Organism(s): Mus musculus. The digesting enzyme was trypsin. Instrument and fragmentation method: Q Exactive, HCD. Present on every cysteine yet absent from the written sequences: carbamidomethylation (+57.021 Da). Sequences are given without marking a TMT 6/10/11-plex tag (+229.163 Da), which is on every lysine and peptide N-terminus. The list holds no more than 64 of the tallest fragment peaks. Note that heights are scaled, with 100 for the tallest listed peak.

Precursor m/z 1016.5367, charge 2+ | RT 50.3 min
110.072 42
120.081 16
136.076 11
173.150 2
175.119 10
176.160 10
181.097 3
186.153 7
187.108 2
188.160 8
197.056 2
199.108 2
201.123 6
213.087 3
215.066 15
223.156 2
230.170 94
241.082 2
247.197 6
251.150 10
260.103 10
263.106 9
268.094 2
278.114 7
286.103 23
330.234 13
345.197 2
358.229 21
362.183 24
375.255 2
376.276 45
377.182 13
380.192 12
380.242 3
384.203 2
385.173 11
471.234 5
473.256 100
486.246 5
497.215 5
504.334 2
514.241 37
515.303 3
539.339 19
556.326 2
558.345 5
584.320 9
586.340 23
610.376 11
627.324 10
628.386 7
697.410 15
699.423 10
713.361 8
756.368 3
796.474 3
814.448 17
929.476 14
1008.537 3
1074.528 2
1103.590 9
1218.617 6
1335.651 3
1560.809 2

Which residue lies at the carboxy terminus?
That is lysine (K).

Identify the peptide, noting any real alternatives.
QDILDDSGYVSAYK, confident

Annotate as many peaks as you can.
136.076 Imm-Y | 187.108 int VS | 230.170 intact tag | 330.234 a1 | 358.229 b1 | 376.276 y1 | 473.256 b2 | 539.339 y2 | 558.345 a3 | 586.340 b3 | 610.376 y3 | 697.410 y4 | 699.423 b4 | 796.474 y5 | 814.448 b5 | 929.476 b6 | 1103.590 y8 | 1218.617 y9 | 1335.651 b10

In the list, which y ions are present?
y1, y2, y3, y4, y5, y8 and y9.

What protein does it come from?
Tubulin polymerization-promoting protein family member 3 (Tppp3, Q9CRB6), residues 152 to 165.